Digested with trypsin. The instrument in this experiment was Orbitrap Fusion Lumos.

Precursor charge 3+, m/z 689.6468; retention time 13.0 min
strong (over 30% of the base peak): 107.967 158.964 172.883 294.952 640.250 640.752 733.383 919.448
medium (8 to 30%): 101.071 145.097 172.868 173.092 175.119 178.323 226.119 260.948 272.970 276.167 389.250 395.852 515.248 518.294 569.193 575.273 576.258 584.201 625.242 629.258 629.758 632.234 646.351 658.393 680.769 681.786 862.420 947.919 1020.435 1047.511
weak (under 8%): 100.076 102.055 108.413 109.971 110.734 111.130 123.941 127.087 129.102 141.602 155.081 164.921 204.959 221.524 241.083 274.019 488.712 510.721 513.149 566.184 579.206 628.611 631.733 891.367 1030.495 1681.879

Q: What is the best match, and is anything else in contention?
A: ATAM(+15.99)KQDEEQGESQEITR [very high, 99%]

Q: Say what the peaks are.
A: 101.071 Q immonium; 102.055 E immonium; 145.097 a(2); 155.081 b(2)-H2O; 173.092 b(2); 175.119 y(1); 226.119 b(3)-H2O; 276.167 y(2); 389.250 y(3); 510.721 b(9)(2+); 515.248 y(9)-H2O(2+); 518.294 y(4); 646.351 y(5); 733.383 y(6); 862.420 y(7); 919.448 y(8); 947.919 y(16)(2+); 1020.435 b(9); 1047.511 y(9)

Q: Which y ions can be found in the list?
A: y1, y2, y3, y4, y5, y6, y7, y8, y9 and y16.

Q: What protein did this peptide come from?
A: Replication timing regulatory factor 1 S homeolog (rif1.S, I6N3H5), residues 1422 to 1439.